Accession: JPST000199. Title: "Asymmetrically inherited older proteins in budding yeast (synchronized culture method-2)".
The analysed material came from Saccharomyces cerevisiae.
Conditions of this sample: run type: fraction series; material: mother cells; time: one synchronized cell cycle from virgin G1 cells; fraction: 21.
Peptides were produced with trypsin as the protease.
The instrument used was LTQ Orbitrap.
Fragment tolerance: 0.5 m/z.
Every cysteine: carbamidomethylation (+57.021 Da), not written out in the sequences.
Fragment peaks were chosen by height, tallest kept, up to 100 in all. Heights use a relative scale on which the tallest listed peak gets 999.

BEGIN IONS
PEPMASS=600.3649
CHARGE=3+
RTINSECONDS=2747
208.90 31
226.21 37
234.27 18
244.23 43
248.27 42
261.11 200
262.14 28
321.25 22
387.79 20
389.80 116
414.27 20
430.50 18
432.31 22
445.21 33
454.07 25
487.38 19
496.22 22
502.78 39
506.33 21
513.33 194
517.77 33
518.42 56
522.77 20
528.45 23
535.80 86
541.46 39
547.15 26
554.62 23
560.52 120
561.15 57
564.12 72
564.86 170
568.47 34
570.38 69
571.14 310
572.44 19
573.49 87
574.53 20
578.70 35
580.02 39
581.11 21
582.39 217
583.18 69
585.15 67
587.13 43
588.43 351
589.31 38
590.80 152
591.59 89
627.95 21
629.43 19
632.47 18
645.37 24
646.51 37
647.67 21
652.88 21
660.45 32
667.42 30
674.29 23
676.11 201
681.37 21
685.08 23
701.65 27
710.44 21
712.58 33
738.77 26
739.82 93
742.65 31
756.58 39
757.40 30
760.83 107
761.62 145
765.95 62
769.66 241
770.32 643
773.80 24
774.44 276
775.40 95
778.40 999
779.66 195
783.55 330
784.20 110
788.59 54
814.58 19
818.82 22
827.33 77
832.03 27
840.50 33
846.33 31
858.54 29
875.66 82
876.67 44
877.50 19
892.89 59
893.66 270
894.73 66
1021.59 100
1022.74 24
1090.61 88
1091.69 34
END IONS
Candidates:
1) [Gln->pyro-Glu]-QVLRVTLNLKYLIDK - 0.90
Modified residues: cyclisation to pyroglutamate on the N-terminus
Formula: C84H143N21O22
Theoretical neutral mass: 1798.0717 Da
Mass error: +0.7 ppm
Matched intensity: 9%
Taxon: Saccharomyces cerevisiae
Residues whose order the peaks leave open: Q1-T6, L7-L9, K10-I13, D14-K15
Fragment ions: {"779.66": "y6", "560.52": "y9^2", "769.66": "b13^2", "513.33": "b13^3"}